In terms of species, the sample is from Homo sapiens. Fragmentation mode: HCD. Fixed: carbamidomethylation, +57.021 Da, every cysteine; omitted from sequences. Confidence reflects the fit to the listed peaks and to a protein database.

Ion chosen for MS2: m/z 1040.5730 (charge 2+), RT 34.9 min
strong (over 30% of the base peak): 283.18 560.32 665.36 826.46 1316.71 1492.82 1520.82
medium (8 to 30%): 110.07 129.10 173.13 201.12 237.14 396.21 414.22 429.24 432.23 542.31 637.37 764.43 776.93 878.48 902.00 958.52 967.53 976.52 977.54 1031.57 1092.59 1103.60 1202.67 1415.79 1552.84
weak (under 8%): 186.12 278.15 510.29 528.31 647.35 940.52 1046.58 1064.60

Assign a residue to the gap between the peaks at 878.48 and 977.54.
With a residue mass of 99.07, valine (V) matches the gap of 99.06.

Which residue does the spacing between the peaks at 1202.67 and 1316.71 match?
A residue mass of 114.04, that of asparagine (N), matches the observed gap of 114.04.

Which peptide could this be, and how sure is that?
SILDVHVNVGGRSSVPGKMK [firm]

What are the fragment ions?
278.15 is y2 +MK, 560.32 is y5 +PGK, 1046.58 is y10, 1103.60 is y11 +G, 1202.67 is y12 +V, 1316.71 is y13 +N, 1415.79 is y14 +V, 1552.84 is y15 +H, 776.93 is y15^2, 826.46 is y16^2 +V, 940.52 is y18^2 +LD, 201.12 is b2 +SI, 429.24 is b4 +LD, 528.31 is b5 +V, 665.36 is b6 +H, 764.43 is b7 +V, 878.48 is b8 +N, 977.54 is b9 +V, 1520.82 is b15, 902.00 is b18^2 +PGK, 129.10 is y1-18, 510.29 is b5-18, 647.35 is b6-18, 958.52 is b19-18^2, 173.13 is a2, 637.37 is a6, 1492.82 is a15, 1031.57 is precursor-18^2, 186.12 is internal GK, 237.14 is internal VH, 283.18 is internal PGK, 414.22 is internal PGKM, 110.07 is immonium H